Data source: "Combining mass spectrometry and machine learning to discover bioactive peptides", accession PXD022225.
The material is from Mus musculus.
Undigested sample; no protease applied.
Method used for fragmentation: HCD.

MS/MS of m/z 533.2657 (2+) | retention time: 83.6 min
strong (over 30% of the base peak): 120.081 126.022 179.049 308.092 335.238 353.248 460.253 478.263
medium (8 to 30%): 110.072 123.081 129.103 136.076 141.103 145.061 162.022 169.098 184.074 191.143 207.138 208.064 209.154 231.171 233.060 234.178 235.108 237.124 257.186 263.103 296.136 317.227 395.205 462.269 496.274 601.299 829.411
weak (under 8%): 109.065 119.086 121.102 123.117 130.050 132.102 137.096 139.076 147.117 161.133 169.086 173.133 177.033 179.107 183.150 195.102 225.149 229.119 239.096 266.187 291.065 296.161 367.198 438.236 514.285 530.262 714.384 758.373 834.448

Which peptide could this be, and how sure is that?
{"APPTAYIDFA": "99%"}

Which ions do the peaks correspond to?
[(120.081, "immonium F"), (136.076, "immonium Y"), (141.103, "a2"), (169.098, "b2"), (237.124, "y2"), (296.161, "internal-PPT"), (367.198, "b4"), (438.236, "b5"), (530.262, "internal-PPTAY"), (601.299, "b6"), (714.384, "b7"), (829.411, "b8")]

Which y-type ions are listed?
y2.

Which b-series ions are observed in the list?
b2, b4, b5, b6, b7 and b8.